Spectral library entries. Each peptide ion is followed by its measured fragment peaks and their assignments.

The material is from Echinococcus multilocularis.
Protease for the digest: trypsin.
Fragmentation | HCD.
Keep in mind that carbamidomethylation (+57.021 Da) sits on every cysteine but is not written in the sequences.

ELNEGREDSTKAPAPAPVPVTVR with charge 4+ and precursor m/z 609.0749
169.097; I=10 (int AP),
169.134; I=26 (int PV-CO),
175.119; I=10 (y1),
197.129; I=15 (int PV),
201.123; I=4 (int VT),
215.139; I=11 (a2),
215.877; I=14,
240.134; I=3 (int APA),
243.134; I=3 (b2),
266.149; I=3 (int PAP),
286.182; I=23 (y5++),
298.176; I=3 (int PVT),
302.653; I=7,
337.187; I=5 (int APAP),
368.229; I=3 (int KAPA),
375.235; I=14 (y3),
474.303; I=9 (y4),
554.330; I=4 (y5-NH3),
571.357; I=100 (y5),
657.306; I=3 (b12-NH3++),
670.423; I=5 (y6),
687.309; I=4,
705.336; I=4 (b13-H2O++),
714.345; I=4 (b13++),
725.882; I=3,
726.380; I=5,
726.860; I=4,
735.855; I=6,
740.857; I=12 (b14-H2O++),
749.856; I=10 (b14++),
767.478; I=22 (y7),
810.902; I=3,
819.908; I=8,
824.903; I=8 (b16-H2O++),
833.906; I=12 (b16++),
935.564; I=4 (y9),
943.411; I=4 (b8),
1113.477; I=6 (b10-H2O),
1131.486; I=5 (b10),
1148.505; I=4
Certainty: 99%

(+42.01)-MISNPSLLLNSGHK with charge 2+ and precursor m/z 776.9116
110.072; I=15 (immonium H),
120.081; I=15,
127.087; I=18,
129.102; I=11 (y1-H2O),
146.063; I=11 (a1),
147.113; I=11 (y1),
155.082; I=17,
174.058; I=19 (b1),
175.119; I=13,
183.113; I=22 (int IS-H2O),
185.092; I=12 (int PS),
201.123; I=12 (int IS),
202.082; I=9 (int SN),
216.195; I=14,
280.165; I=9 (int PSL-H2O),
284.172; I=9 (y2),
287.142; I=64 (b2),
297.156; I=16 (int ISN-H2O),
298.177; I=11 (int PSL),
302.646; I=11,
315.166; I=13 (int ISN),
345.225; I=9,
356.163; I=35 (b3-H2O),
374.174; I=13 (b3),
428.226; I=14 (y4),
470.206; I=10 (b4-H2O),
533.306; I=26 (y10++),
542.269; I=29 (y5),
655.358; I=33 (y6),
768.434; I=33 (y7),
881.519; I=19 (y8),
919.498; I=12,
937.504; I=10,
968.554; I=19 (y9),
1047.597; I=13 (y10-H2O),
1048.579; I=9 (y10-NH3),
1065.606; I=100 (y10),
1087.012; I=11,
1179.646; I=10 (y11),
1266.677; I=17 (y12)
Certainty: 99%